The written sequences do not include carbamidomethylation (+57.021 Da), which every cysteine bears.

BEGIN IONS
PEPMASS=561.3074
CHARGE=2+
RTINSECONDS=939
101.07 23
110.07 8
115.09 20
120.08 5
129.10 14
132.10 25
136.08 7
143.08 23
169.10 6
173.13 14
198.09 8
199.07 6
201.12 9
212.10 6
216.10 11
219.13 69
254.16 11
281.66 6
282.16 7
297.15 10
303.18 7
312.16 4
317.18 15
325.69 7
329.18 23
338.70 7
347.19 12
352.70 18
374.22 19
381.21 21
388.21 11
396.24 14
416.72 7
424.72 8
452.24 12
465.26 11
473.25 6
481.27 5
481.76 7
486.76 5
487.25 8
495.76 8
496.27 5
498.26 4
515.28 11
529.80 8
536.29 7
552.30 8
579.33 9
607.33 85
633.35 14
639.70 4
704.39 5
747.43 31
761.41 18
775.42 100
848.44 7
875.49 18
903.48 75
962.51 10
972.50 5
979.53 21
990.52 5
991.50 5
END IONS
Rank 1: AAPRPNPAQSL (0.99)
Modifications: none
Calculated mass: 1120.5989 Da
Share of listed intensity explained: 76%
Cleavages seen: 7 of 10
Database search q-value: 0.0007
Protein's organism: Homo sapiens
Observed mass: 1120.600 Da
Peptide ends: one end was not made by the enzyme
Labelled peaks: y(1)+ +L at 132.10, y(2)+ +S at 219.13, y(3)+ +Q at 347.19, y(5)+ +PA at 515.28, y(9)+ at 979.53, b(2)+ +AA at 143.08, b(4)+ +PR at 396.24, b(6)+ +PN at 607.33, b(7)+ +P at 704.39, b(7)++ at 352.70, b(8)+ +A at 775.42, b(8)++ at 388.21, b(9)+ +Q at 903.48, b(9)++ at 452.24, b(10)+ +S at 990.52, b(10)++ at 495.76, y(2)-H2O+ at 201.12, y(3)-H2O+ at 329.18, y(5)-NH3+ at 498.26, y(9)-NH3+ at 962.51, y(9)-H2O++ at 481.27, y(9)-NH3++ at 481.76, b(10)-H2O+ at 972.50, b(10)-H2O++ at 486.76, a(2)+ at 115.09, a(6)+ at 579.33, a(8)+ at 747.43, a(9)+ at 875.49, prec-H2O++ at 552.30, int AP at 169.10, int QS-H2O at 198.09, int PN at 212.10, int QS at 216.10, int PR at 254.16, int PAQ at 297.15, int PRPNPA at 633.35, imm. Q at 101.07

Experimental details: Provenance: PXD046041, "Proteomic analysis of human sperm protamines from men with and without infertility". Organism(s): Homo sapiens. Recorded for this sample: material: sperm; extract: acid-extracted protamines, gel bands of protamine 1 and 2. Digestion enzyme: chymotrypsin. Instrument = Orbitrap Fusion Lumos.